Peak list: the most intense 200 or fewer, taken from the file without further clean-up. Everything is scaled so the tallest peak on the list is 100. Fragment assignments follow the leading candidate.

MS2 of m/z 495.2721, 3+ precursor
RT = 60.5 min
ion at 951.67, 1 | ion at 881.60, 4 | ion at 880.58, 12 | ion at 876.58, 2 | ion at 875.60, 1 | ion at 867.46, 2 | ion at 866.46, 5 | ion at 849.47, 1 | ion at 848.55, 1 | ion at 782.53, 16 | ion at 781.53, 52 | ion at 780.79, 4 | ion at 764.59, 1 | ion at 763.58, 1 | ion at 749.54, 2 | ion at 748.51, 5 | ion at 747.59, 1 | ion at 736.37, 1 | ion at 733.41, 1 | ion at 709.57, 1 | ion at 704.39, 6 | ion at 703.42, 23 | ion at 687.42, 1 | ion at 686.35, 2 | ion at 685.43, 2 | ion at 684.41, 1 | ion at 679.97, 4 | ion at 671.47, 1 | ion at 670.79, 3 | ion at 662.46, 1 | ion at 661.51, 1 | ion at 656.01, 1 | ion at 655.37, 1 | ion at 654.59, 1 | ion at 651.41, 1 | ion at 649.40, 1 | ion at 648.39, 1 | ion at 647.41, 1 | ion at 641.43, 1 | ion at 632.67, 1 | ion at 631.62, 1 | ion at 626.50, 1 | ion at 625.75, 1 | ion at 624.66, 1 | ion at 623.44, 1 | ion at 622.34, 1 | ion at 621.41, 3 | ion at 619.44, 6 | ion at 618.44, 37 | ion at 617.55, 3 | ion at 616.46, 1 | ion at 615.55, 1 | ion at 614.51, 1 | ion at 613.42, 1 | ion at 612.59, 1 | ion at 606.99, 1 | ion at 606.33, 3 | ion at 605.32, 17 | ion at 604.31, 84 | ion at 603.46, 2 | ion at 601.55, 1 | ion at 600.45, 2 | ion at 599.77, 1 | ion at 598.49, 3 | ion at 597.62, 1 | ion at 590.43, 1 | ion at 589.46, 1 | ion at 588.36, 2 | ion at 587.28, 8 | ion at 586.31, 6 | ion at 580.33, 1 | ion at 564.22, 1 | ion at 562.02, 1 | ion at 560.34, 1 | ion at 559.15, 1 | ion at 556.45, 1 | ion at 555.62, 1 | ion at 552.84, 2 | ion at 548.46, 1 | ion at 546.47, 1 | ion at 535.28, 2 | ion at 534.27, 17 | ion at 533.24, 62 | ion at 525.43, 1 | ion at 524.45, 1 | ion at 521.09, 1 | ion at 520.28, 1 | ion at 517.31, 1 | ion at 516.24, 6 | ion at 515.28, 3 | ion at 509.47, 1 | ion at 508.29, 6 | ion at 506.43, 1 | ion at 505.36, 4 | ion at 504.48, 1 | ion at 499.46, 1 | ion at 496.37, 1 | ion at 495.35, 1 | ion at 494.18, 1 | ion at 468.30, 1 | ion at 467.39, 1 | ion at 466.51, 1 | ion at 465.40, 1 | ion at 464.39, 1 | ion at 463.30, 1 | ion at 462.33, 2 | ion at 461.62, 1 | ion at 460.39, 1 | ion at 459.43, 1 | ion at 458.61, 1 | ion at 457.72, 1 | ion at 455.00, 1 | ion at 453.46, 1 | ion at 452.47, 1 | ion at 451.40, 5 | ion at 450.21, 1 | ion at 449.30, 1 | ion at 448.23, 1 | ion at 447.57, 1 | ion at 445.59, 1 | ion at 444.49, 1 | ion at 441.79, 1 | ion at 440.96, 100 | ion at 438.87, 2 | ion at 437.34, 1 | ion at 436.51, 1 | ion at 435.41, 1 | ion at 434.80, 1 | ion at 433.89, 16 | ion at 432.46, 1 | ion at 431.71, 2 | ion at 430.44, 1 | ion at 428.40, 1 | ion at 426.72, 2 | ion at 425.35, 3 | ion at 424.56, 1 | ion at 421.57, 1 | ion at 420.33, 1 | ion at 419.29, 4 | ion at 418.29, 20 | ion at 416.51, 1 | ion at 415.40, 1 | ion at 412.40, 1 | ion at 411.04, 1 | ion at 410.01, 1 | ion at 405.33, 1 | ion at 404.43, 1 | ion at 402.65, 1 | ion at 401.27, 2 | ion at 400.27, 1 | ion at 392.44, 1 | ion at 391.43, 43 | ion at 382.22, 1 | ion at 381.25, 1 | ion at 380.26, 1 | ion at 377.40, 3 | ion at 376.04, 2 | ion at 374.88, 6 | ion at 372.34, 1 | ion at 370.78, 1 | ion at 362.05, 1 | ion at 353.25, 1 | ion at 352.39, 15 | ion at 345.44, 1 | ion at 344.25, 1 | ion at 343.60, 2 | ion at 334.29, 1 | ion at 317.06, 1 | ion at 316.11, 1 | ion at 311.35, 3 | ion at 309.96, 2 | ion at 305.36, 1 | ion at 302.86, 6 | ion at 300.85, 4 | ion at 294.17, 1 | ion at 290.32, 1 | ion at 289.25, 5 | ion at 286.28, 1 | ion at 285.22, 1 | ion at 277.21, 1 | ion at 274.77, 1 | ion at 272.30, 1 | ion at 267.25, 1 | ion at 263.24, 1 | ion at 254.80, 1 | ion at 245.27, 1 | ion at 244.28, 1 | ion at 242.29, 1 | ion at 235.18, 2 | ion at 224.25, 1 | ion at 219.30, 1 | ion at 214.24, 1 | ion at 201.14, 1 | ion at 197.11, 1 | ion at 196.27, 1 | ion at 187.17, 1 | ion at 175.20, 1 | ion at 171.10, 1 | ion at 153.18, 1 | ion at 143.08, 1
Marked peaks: 289.25 (y(2)) | 533.24 (y(4)) | 604.31 (y(5)) | 302.86 (y(5)^2) | 703.42 (y(6)) | 352.39 (y(6)^2) | 866.46 (y(7)) | 433.89 (y(7)^2) | 505.36 (b(2)) | 618.44 (b(3)) | 781.53 (b(4)) | 391.43 (b(4)^2) | 880.58 (b(5)) | 440.96 (b(5)^2) | 598.49 (b(8)^2) | 515.28 (y(4)-18) | 516.24 (y(4)-17) | 586.31 (y(5)-18) | 587.28 (y(5)-17) | 686.35 (y(6)-17) | 600.45 (b(3)-18) | 418.29 (y(3) or b(1)) | 506.43 (b(2)+i) | 517.31 (y(4)-17+i) | 534.27 (y(4)+i) | 588.36 (y(5)-17+i) | 601.55 (b(3)-18+i) | 605.32 (y(5)+i) | 619.44 (b(3)+i) | 687.42 (y(6)-17+i) | 704.39 (y(6)+i) | 782.53 (b(4)+i) | 867.46 (y(7)+i) | 881.60 (b(5)+i)
Peptide candidates: {"[iTRAQ8plex]-LSLYVADENR": "99%"}
Modified residues: an iTRAQ 8-plex tag on the N-terminus
Mass error: -2.7 ppm
Intensity explained: 75%
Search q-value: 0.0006
Stretches of unproven order: L1-S2, D7-E8, N9-R10

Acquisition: Species sampled: Rattus rattus. The sample was digested using trypsin. Acquisition: CID on LTQ Orbitrap Velos. Fragments were measured at unit resolution, so match them within 0.5 m/z.